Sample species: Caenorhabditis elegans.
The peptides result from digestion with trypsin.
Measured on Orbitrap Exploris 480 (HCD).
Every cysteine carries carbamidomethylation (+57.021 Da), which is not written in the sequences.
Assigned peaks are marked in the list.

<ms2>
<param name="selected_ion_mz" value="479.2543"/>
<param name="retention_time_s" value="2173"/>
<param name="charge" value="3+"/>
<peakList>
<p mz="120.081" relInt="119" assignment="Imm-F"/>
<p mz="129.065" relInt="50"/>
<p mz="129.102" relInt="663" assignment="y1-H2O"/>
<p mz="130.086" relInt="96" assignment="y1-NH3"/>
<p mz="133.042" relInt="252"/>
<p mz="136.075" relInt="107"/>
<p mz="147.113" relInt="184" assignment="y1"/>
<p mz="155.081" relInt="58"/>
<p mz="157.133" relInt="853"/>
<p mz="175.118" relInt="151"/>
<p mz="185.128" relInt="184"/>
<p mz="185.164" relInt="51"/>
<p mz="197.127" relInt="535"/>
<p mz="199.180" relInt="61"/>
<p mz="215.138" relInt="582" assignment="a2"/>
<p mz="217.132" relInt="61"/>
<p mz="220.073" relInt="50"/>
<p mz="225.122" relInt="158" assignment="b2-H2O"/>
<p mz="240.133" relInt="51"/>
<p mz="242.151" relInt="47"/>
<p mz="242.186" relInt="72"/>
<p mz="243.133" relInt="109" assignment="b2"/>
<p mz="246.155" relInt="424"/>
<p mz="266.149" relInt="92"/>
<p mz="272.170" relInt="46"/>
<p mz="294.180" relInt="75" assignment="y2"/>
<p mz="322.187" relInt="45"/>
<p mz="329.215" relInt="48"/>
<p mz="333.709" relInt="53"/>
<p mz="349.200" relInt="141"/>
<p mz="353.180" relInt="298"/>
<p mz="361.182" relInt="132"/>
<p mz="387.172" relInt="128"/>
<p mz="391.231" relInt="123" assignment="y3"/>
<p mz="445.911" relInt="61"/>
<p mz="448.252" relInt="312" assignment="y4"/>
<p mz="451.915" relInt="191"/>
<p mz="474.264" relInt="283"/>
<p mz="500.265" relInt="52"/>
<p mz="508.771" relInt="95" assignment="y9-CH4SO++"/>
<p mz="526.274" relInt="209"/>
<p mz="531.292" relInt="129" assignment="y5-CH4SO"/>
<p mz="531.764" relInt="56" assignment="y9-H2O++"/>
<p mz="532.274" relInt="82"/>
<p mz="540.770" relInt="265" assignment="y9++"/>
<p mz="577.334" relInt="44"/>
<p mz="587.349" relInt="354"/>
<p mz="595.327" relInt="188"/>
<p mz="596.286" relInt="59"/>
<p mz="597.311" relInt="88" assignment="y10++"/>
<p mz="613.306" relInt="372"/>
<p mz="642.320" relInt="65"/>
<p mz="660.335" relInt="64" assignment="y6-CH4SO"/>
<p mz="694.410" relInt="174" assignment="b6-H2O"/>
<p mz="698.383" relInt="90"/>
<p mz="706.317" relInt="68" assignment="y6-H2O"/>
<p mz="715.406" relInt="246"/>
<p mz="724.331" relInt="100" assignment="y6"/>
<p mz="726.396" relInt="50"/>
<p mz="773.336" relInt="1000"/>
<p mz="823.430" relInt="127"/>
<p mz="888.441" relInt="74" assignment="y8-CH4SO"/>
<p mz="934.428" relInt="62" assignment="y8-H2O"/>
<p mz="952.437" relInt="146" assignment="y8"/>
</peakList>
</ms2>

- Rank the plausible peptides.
  #1 ELIKEVEM[Oxidation]GPFK (0.99)

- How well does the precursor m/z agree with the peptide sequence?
  Computed m/z 479.2549, giving -1.2 ppm error.

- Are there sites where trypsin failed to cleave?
  1; cleavage was missed after K4.

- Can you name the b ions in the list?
  b2.